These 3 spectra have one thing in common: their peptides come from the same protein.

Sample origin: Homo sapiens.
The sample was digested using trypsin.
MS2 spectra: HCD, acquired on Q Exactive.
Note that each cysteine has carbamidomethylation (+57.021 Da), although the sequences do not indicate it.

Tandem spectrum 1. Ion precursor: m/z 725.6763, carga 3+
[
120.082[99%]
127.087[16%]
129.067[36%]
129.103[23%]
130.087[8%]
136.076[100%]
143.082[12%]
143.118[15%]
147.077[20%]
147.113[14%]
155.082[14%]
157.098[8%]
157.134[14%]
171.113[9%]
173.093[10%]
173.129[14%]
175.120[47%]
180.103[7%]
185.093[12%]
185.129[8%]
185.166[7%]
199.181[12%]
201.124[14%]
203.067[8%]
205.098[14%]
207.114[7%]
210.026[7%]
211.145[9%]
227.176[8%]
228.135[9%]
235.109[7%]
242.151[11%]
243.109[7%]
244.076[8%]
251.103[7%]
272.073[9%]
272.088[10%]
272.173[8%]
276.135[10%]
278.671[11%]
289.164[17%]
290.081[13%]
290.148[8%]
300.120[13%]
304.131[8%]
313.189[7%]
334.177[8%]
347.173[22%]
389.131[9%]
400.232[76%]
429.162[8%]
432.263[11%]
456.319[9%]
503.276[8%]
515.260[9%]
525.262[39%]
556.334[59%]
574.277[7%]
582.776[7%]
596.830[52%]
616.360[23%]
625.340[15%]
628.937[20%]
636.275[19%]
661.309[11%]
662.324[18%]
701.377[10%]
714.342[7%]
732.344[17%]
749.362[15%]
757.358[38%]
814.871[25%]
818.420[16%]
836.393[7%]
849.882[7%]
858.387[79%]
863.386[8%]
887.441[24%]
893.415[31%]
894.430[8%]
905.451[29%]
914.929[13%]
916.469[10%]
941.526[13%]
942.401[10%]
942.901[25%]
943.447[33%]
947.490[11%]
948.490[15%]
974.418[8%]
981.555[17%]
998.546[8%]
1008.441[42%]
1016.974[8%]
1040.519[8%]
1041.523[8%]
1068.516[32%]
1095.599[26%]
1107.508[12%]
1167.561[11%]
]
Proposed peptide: AAFGISDSYVDGSSFDPQRR (confidence 0.99)
Identified fragments:
- 175.120: y1
- 556.334: y4
- 278.671: y4++
- 525.262: y9++
- 582.776: y10++
- 757.358: y13++
- 814.871: y14++
- 858.387: y15++
- 914.929: y16++
- 943.447: y17++
- 1016.974: y18++
- 143.082: b2
- 290.148: b3
- 347.173: b4
- 662.324: b7
- 849.882: y15-NH3++
- 143.118: internal GI-CO
- 171.113: internal GI
- 173.129: internal IS-CO
- 201.124: internal IS
- 203.067: internal SD
- 205.098: internal FG
- 207.114: internal SF-CO
- 235.109: internal SF
- 251.103: internal SY
- 276.135: internal AFG
- 120.082: imm F
- 136.076: imm Y

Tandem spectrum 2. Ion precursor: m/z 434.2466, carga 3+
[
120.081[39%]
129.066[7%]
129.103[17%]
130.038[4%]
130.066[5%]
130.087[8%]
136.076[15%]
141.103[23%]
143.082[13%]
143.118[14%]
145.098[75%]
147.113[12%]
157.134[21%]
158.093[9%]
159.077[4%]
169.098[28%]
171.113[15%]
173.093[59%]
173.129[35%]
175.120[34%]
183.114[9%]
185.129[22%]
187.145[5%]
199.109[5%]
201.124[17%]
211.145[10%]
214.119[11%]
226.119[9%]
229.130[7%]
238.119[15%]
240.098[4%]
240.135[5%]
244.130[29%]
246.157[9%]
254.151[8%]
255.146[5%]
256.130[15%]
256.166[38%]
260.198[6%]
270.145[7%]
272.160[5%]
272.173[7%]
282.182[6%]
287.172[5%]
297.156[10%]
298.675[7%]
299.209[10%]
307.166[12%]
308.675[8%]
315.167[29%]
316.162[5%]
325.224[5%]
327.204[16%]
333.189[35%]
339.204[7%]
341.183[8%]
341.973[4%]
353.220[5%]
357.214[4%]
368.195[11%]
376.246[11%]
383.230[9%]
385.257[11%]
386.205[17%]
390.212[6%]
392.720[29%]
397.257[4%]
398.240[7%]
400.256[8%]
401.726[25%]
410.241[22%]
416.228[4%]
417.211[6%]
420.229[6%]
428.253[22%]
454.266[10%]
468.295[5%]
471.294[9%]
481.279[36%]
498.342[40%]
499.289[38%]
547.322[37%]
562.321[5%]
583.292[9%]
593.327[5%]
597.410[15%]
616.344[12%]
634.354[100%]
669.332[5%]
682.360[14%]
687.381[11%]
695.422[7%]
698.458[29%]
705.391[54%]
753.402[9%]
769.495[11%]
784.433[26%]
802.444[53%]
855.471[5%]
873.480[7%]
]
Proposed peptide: TAAALAPASLTSAR (confidence 0.99)
Identified fragments:
- 175.120: y1
- 246.157: y2
- 333.189: y3
- 547.322: y5
- 634.354: y6
- 705.391: y7
- 802.444: y8
- 401.726: y8++
- 873.480: y9
- 173.093: b2
- 244.130: b3
- 315.167: b4
- 428.253: b5
- 499.289: b6
- 158.093: y1-NH3
- 229.130: y2-NH3
- 316.162: y3-NH3
- 416.228: y4-H2O
- 417.211: y4-NH3
- 616.344: y6-H2O
- 308.675: y6-H2O++
- 687.381: y7-H2O
- 784.433: y8-H2O
- 392.720: y8-H2O++
- 855.471: y9-H2O
- 226.119: b3-H2O
- 297.156: b4-H2O
- 410.241: b5-H2O
- 481.279: b6-H2O
- 145.098: a2
- 287.172: a4
- 400.256: a5
- 471.294: a6
- 141.103: internal AP-CO
- 143.082: internal AA
- 157.134: internal AL-CO
- 159.077: internal AS
- 169.098: internal AP
- 173.129: internal SL-CO
- 183.114: internal SL-H2O
- 185.129: internal AL
- 201.124: internal SL
- 214.119: internal AAA
- 238.119: internal PAS-H2O
- 240.135: internal APA
- 254.151: internal ASL-H2O
- 256.130: internal PAS
- 256.166: internal AAL
- 272.160: internal ASL
- 282.182: internal LAP
- 327.204: internal AAAL
- 353.220: internal ALAP

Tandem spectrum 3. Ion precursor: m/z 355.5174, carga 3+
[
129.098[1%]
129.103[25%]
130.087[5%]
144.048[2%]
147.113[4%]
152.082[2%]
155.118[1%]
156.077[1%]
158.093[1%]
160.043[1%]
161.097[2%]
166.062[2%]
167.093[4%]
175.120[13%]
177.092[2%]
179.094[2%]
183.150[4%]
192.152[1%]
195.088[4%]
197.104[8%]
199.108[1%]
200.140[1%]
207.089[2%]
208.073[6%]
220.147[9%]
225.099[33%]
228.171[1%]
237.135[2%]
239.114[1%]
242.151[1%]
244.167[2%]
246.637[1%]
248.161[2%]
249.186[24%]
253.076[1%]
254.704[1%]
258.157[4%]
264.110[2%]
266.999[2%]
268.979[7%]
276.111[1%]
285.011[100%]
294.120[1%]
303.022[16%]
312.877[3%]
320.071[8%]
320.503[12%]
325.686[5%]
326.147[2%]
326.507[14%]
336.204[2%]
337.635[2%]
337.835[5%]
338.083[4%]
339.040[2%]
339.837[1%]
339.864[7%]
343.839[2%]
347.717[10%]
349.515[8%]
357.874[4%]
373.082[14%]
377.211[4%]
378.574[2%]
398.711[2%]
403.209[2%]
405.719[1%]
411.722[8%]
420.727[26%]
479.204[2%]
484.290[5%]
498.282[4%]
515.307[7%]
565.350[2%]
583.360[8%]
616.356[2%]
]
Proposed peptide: SHSHTPSRR (confidence 0.99)
Identified fragments:
- 175.120: y1
- 515.307: y4
- 258.157: y4++
- 616.356: y5
- 377.211: y6++
- 420.727: y7++
- 326.507: y8+++
- 225.099: b2
- 158.093: y1-NH3
- 498.282: y4-NH3
- 411.722: y7-H2O++
- 207.089: b2-H2O
- 294.120: b3-H2O
- 197.104: a2
- 349.515: parent-H2O+++
- 326.147: internal SHT

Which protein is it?
Serine/arginine repetitive matrix protein 2 (SRRM2, Q9UQ35).